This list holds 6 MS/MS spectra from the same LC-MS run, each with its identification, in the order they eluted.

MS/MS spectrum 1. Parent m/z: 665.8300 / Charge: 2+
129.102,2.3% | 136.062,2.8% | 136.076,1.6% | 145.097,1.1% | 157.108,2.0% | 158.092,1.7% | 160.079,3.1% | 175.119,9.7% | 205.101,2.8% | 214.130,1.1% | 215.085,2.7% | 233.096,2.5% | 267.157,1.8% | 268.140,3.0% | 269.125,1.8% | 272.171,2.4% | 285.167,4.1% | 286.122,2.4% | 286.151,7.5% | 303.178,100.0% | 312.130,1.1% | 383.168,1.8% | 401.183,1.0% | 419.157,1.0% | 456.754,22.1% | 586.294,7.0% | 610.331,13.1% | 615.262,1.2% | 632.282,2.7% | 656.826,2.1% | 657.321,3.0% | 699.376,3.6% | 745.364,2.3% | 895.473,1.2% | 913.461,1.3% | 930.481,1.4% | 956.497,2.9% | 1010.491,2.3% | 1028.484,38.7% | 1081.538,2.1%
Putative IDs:
  MTADGRLPADQR (high, 99%)
Mods: none; Calculated monoisotopic mass: 1329.6459 Da; Bonds covered: 7 of 11
Assigned peaks: 157.11 [y1-H2O] | 158.09 [y1-NH3] | 175.12 [y1] | 205.10 [a2] | 214.13 [GR internal] | 215.09 [b2-H2O] | 233.10 [b2] | 285.17 [y2-H2O] | 286.12 [b3-H2O] | 286.15 [y2-NH3] | 303.18 [y2] | 419.16 [b4] | 456.75 [y8(2+)] | 586.29 [y5] | 615.26 [b6-NH3] | 632.28 [b6] | 656.83 [p-H2O(2+)] | 657.32 [p-NH3(2+)] | 699.38 [y6] | 745.36 [b7] | 895.47 [y8-NH3] | 913.46 [b9] | 1028.48 [b10] | 1081.54 [y10-NH3]

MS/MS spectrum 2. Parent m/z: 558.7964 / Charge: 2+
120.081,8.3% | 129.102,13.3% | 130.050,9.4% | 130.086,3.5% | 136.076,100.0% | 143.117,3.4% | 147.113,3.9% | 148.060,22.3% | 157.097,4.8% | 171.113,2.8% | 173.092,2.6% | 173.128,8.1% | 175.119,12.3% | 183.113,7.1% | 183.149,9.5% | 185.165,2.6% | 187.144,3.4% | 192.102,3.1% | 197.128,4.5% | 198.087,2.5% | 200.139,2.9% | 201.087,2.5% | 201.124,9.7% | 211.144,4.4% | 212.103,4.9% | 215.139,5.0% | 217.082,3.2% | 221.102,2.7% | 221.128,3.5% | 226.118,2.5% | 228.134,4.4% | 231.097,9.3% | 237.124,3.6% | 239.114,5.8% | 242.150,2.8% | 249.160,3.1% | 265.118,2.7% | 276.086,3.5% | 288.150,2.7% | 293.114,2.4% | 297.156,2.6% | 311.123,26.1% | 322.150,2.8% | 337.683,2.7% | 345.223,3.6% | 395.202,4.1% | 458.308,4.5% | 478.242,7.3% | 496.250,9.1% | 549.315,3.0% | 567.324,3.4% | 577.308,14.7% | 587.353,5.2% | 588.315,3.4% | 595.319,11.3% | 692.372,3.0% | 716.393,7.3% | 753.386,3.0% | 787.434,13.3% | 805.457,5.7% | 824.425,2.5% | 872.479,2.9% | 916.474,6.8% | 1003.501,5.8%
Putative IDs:
  LSEAEELAVR (high, 99%)
Mods: none; Calculated monoisotopic mass: 1115.5823 Da; Bonds covered: 8 of 9
Assigned peaks: 173.13 [a2] | 175.12 [y1] | 183.11 [b2-H2O] | 201.12 [b2] | 345.22 [y3] | 458.31 [y4] | 587.35 [y5] | 716.39 [y6] | 787.43 [y7] | 916.47 [y8] | 1003.50 [y9]

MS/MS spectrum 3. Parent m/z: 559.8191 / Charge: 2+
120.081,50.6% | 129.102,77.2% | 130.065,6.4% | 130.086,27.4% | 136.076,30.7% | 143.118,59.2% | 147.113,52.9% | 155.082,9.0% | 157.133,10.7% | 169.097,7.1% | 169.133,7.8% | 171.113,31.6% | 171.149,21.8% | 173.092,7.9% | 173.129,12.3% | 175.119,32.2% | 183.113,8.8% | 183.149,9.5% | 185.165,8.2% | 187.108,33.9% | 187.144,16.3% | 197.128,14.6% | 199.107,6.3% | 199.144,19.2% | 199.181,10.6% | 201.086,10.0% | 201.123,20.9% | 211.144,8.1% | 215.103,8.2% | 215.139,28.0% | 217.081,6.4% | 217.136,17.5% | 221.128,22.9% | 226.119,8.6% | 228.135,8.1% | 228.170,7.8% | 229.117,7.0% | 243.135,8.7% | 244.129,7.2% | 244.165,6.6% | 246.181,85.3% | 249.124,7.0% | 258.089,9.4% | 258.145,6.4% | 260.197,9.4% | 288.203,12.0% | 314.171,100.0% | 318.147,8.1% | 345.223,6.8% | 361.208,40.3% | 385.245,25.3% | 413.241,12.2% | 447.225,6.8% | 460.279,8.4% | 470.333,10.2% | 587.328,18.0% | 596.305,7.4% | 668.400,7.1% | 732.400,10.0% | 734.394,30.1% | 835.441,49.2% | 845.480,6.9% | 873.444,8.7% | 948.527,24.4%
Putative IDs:
  AVITFNQGLR (high, 99%)
Mods: none; Calculated monoisotopic mass: 1117.6244 Da; Bonds covered: 7 of 9
Assigned peaks: 120.08 [Imm-F] | 143.12 [a2] | 171.11 [b2] | 175.12 [y1] | 288.20 [y2] | 345.22 [y3] | 385.25 [b4] | 587.33 [y5] | 734.39 [y6] | 835.44 [y7] | 948.53 [y8]

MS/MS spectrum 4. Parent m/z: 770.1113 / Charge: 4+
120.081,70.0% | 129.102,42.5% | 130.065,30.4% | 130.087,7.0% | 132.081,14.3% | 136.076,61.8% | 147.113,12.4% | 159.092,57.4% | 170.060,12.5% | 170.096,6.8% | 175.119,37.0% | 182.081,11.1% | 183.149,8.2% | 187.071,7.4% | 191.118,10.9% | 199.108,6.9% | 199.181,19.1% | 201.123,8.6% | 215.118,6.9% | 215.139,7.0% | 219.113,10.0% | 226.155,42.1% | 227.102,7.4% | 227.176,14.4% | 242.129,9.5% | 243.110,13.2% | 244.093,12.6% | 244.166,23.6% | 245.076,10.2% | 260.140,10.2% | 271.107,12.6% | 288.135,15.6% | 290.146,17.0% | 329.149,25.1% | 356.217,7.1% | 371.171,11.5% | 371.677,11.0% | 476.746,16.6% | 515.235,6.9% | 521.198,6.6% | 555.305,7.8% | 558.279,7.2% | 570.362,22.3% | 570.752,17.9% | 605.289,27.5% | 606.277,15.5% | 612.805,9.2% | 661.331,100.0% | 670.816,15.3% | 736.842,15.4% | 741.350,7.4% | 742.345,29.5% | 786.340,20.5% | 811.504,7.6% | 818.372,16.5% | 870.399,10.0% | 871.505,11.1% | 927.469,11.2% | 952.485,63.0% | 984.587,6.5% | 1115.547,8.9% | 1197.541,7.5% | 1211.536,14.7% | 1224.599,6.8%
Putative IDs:
  WTTAPKPTMADELYDQNYPIHSVEDR (fairly high, 90%)
Mods: none; Calculated monoisotopic mass: 3076.4237 Da; Bonds covered: 9 of 25
Assigned peaks: 136.08 [Imm-Y] | 159.09 [Imm-W] | 175.12 [y1] | 260.14 [a2] | 288.14 [b2] | 290.15 [y2] | 371.17 [b3-H2O] | 371.68 [y6(2+)] | 476.75 [y8(2+)] | 521.20 [YDQN internal] | 558.28 [y9(2+)] | 605.29 [y5] | 670.82 [y11-NH3(2+)] | 736.84 [y12(2+)] | 742.35 [y6] | 818.37 [y13(2+)] | 952.49 [y8] | 1115.55 [y9]

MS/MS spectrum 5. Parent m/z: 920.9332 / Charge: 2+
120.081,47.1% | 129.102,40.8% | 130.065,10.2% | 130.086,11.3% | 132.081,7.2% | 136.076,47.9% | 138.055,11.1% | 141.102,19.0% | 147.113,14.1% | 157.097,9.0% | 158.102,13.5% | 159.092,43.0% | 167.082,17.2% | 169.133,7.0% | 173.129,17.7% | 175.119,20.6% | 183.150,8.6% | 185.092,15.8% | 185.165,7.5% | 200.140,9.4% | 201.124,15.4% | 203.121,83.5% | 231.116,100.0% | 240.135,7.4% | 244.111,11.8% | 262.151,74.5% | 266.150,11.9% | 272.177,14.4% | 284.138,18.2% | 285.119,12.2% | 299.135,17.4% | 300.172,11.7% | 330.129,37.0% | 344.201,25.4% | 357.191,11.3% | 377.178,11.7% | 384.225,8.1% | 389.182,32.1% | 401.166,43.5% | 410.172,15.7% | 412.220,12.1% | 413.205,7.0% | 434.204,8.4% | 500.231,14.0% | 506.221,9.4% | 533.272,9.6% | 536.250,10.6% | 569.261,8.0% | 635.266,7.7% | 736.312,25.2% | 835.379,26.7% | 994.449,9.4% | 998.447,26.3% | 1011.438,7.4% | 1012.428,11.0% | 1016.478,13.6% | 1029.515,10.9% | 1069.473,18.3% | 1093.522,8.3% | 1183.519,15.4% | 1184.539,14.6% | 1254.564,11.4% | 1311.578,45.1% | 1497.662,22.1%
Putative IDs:
  MVIWGANAYVTEEDSR (high, 99%)
Mods: none; Calculated monoisotopic mass: 1839.8461 Da; Bonds covered: 14 of 15
Assigned peaks: 136.08 [Imm-Y] | 159.09 [Imm-W] | 173.13 [VT-CO internal] | 175.12 [y1] | 201.12 [VT internal] | 203.12 [a2] | 231.12 [b2] | 262.15 [y2] | 272.18 [IW-CO internal] | 300.17 [IW internal] | 344.20 [b3] | 357.19 [IWG internal] | 377.18 [y3] | 506.22 [y4] | 635.27 [y5] | 736.31 [y6] | 835.38 [y7] | 998.45 [y8] | 1069.47 [y9] | 1183.52 [y10] | 1254.56 [y11] | 1311.58 [y12] | 1497.66 [y13]

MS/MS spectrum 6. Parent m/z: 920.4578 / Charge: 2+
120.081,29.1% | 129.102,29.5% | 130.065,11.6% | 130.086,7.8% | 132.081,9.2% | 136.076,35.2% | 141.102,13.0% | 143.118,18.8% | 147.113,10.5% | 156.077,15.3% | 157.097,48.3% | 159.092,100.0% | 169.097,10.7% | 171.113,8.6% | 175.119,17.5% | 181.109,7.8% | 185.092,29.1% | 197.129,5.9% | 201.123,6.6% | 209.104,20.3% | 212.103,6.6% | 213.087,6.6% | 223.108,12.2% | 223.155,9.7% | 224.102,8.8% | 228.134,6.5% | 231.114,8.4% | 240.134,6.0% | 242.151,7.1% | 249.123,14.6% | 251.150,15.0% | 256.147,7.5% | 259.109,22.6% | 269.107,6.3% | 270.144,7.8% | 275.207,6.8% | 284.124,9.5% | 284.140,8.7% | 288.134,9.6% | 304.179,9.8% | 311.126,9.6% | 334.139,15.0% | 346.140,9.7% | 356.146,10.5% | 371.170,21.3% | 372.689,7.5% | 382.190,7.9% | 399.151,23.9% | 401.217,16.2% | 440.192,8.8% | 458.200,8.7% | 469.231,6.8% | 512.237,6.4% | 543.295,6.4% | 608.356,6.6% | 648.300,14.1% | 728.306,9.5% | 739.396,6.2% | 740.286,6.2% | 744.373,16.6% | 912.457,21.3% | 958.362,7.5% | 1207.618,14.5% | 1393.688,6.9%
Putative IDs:
  EFGIADPEEIMWFKK (high, 99%)
Mods: none; Calculated monoisotopic mass: 1838.8913 Da; Bonds covered: 7 of 14
Assigned peaks: 120.08 [Imm-F] | 129.10 [y1-H2O] | 130.09 [y1-NH3] | 147.11 [y1] | 159.09 [Imm-W] | 242.15 [GIA internal] | 249.12 [a2] | 259.11 [b2-H2O] | 275.21 [y2] | 284.12 [ADP internal] | 334.14 [b3] | 356.15 [PEE internal] | 469.23 [PEEI internal] | 608.36 [y4] | 739.40 [y5] | 1207.62 [y9] | 1393.69 [y11]

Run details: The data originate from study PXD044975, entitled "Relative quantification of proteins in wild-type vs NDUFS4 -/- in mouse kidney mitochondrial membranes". The specimen is from Mus musculus. Conditions of this sample: material: kidney mitochondrial membranes; genotype: wild type; health: healthy; time: age 4-5 weeks. The peptides result from digestion with trypsin. How were the spectra acquired? On Q Exactive HF, using HCD.